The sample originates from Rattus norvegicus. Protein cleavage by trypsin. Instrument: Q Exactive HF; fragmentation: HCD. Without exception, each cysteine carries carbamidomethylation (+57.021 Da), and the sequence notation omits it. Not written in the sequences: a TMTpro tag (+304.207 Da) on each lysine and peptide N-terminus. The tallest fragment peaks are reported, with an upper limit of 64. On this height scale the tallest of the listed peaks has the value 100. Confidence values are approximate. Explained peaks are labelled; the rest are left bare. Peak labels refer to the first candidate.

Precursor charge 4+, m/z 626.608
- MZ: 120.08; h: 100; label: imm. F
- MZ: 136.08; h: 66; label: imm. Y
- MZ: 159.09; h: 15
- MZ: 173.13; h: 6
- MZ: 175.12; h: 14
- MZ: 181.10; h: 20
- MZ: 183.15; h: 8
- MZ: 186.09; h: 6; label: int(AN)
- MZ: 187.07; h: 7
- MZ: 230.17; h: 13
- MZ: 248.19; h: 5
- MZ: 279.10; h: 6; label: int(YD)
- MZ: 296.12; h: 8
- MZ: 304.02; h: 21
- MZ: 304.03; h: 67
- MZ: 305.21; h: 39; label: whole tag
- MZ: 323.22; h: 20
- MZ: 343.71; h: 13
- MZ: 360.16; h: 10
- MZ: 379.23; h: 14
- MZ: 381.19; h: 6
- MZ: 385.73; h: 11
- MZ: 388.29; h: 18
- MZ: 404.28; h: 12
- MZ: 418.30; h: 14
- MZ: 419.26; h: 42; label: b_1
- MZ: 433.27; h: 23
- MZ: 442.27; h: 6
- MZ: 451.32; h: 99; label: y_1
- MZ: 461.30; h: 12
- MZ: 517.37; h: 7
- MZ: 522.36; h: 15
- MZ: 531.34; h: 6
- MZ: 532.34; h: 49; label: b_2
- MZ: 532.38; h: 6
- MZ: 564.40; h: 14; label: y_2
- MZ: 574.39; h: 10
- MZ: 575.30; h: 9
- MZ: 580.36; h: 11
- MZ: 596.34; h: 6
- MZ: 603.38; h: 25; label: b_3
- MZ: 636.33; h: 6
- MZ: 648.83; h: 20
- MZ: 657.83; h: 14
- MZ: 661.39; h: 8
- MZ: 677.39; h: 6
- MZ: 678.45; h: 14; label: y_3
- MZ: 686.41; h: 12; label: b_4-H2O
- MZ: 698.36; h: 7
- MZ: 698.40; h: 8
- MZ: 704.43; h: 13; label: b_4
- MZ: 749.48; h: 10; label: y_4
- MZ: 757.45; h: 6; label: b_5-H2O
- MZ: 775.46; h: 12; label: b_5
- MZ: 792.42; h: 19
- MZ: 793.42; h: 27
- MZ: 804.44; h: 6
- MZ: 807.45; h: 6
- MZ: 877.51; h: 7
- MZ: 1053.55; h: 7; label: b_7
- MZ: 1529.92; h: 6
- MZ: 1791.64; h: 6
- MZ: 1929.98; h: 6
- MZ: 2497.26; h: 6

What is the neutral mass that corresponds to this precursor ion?
2502.403 Da, i.e. (m/z − 1.00728) × 4.

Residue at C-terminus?
Lysine, i.e. K.

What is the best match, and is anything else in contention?
* NLATAYDNFVELVANLK (secure)

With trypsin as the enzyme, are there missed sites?
None were missed.

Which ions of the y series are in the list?
y1, y2, y3 and y4.

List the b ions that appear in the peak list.
b1, b2, b3, b4, b5 and b7.

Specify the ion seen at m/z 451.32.
It is y_1 at m/z 451.32: the last residue (K), charge 1+.